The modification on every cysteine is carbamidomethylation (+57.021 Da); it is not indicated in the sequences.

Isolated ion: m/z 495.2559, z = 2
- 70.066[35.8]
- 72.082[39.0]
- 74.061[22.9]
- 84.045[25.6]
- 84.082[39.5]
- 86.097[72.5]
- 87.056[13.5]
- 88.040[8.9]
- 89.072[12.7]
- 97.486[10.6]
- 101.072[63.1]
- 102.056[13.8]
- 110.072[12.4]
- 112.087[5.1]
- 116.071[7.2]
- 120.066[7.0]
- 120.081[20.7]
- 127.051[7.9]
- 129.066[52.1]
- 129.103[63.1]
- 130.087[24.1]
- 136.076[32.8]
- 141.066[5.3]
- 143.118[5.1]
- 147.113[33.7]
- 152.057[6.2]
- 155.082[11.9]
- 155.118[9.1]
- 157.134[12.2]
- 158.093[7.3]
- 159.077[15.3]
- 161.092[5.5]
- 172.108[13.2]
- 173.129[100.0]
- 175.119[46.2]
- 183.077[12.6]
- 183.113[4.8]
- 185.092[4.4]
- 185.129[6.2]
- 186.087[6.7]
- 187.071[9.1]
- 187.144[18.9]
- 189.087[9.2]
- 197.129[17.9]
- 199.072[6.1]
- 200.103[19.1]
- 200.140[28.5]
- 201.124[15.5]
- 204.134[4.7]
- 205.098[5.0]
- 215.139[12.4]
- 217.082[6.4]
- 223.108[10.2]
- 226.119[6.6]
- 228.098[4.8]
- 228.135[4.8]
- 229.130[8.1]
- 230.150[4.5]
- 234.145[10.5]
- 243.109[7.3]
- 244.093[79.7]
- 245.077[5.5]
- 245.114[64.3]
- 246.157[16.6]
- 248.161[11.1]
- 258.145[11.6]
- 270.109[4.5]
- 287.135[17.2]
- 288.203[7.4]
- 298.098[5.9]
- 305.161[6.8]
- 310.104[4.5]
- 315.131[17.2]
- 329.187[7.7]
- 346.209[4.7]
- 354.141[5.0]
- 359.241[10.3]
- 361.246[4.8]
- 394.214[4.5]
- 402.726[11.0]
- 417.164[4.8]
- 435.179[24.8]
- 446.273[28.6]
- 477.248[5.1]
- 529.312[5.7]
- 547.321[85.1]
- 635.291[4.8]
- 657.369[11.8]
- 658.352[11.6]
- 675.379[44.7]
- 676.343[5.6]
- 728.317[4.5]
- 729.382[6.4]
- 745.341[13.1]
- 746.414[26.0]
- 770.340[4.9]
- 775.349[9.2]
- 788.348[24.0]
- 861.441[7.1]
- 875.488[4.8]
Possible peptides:
#1 AGDAQTSLAR [99%]
Modified residues: none; Precursor error: +3.5 ppm; Intensity explained: 39%; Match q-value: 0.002; Neutral mass: 988.497 Da
Fragment annotation: 175.12 (y1); 246.16 (y2); 359.24 (y3); 446.27 (y4); 547.32 (y5); 675.38 (y6); 746.41 (y7); 861.44 (y8); 129.07 (b2); 244.09 (b3); 315.13 (b4); 158.09 (y1-17); 229.13 (y2-17); 529.31 (y5-18); 657.37 (y6-18); 658.35 (y6-17); 329.19 (y6-18^2); 101.07 (a2); 287.14 (a4); 74.06 (imm T); 84.05 (imm Q-17); 86.10 (imm L/I); 88.04 (imm D); 112.09 (imm R-17)

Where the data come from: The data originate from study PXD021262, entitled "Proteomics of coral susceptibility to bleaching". Sample conditions: organism: Montipora capitata; material: coral tissue and skeletal matrix. Proteins were proteolysed with trypsin. Spectra were recorded on Q Exactive using HCD fragmentation.